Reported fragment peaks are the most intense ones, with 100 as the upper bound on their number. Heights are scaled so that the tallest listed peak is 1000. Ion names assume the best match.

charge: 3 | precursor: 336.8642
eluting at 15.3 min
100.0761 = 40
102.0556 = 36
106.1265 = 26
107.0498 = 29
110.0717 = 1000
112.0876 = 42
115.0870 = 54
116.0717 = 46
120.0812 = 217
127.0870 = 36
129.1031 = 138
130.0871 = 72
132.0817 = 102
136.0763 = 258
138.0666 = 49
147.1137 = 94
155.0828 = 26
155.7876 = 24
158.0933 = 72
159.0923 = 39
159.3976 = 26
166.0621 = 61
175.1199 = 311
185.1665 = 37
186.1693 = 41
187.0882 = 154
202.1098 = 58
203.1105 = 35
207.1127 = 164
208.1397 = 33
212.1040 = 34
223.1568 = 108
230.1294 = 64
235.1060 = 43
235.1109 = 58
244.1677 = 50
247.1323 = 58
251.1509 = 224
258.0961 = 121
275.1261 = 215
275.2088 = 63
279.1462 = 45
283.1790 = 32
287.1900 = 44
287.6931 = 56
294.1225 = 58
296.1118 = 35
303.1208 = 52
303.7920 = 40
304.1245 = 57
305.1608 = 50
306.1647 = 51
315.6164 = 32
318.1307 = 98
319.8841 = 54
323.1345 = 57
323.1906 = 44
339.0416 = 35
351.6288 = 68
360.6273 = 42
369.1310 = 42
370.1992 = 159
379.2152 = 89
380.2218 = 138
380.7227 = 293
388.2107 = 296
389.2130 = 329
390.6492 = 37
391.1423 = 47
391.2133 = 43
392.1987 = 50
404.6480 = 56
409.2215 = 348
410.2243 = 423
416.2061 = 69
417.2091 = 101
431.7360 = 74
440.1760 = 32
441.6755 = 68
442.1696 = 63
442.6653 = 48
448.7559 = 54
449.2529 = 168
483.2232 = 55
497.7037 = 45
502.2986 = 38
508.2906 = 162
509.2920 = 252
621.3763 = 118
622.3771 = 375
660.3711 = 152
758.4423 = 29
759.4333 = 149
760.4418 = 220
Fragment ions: y1 +R = 175.12, y3 +SF = 409.22, y4 +V = 508.29, y5 +L = 621.38, b2 +IH = 251.15, b3 +H = 388.21, y1-NH3 = 158.09, y2-NH3 = 305.16, y3-H2O = 391.21, y3-NH3 = 392.20, b3-H2O = 370.20, a2 = 223.16, immonium H = 110.07, immonium R-NH3 = 112.09, immonium F = 120.08
Candidates, best first:
* IHHLVSFR: 99%
PTMs: none
Monoisotopic mass: 1007.5665 Da
Precursor mass error: +4.2 ppm
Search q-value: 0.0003
Measured neutral mass: 1007.571 Da

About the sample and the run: The analysed material came from Saccharomyces cerevisiae. Conditions of this sample: material: mitochondria; genotype: fmp40 deletion; method: Orbitrap Exploris 480, DDA positive mode. Protein cleavage by trypsin. The fragments were produced by HCD.